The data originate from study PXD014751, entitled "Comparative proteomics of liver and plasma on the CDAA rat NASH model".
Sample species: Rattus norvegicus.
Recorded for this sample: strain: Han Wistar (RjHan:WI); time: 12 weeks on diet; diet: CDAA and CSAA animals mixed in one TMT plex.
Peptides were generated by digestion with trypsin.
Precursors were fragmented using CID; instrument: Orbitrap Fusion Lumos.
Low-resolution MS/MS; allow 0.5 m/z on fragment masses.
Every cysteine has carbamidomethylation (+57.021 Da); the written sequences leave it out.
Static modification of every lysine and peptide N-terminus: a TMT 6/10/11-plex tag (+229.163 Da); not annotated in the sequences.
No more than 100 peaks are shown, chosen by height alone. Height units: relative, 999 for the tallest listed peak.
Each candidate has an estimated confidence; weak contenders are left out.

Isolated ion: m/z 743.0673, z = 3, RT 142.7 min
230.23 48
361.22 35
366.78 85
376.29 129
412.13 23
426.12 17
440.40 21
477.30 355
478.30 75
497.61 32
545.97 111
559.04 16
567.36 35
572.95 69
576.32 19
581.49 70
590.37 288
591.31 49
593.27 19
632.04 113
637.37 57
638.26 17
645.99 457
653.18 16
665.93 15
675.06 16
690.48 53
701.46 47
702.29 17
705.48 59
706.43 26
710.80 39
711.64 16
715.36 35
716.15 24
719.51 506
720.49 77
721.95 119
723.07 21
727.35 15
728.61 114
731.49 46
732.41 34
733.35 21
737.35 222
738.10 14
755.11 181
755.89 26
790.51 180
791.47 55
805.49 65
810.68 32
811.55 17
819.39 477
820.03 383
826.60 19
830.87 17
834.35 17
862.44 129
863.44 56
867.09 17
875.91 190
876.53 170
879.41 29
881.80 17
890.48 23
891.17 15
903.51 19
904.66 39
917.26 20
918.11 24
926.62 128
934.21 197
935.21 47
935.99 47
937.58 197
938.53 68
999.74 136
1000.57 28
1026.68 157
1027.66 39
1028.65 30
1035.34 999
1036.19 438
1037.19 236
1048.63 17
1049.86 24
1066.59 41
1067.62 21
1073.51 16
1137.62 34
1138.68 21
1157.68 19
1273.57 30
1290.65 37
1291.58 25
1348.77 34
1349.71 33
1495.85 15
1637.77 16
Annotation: y1 +K (376.29); y2 +T (477.30); y3 +I (590.37); y4 +E (719.51); y5 +A (790.51); y6 +F (937.58); y7 +E (1066.59); y8 +A (1137.62); y10 +PN (1348.77); y11 +F (1495.85); y13++ +QR (890.48); y14++ +S (934.21); b1 +M (361.22); b3 +SQ (576.32); b4++ +R (366.78); b5 +F (879.41); b5++ (440.40); b7++ +PN (545.97); b8++ +A (581.49); b9 +E (1290.65); b9++ (645.99); b11++ +FA (755.11); b12 +E (1637.77); b12++ (819.39); b13++ +I (875.91); b14++ +T (926.62); y4-H2O (701.46); b4-NH3 (715.36); b5-NH3 (862.44); parent-H2O+++ (737.35); y2 iso1 (478.30); y3 iso1 (591.31); y4-H2O iso1 (702.29); y4 iso1 (720.49); y5 iso1 (791.47); b5-NH3 iso1 (863.44); y6 iso1 (938.53); y7 iso1 (1067.62); y8 iso1 (1138.68); b9 iso1 (1291.58); y10 iso1 (1349.71)
Potential peptides: {"MSQRFPNAEFAEITK": 0.99}
Modified residues: only the fixed ones
Chemical formula: C94[13C]8H161N23[15N]2O28S
Calculated monoisotopic mass: 2226.1873 Da
Error: -3.2 ppm
Explained intensity: 53%
Cleavages seen: 13 of 14
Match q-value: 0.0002
Protein match: Albumin (Alb, P02770)
Species: Rattus norvegicus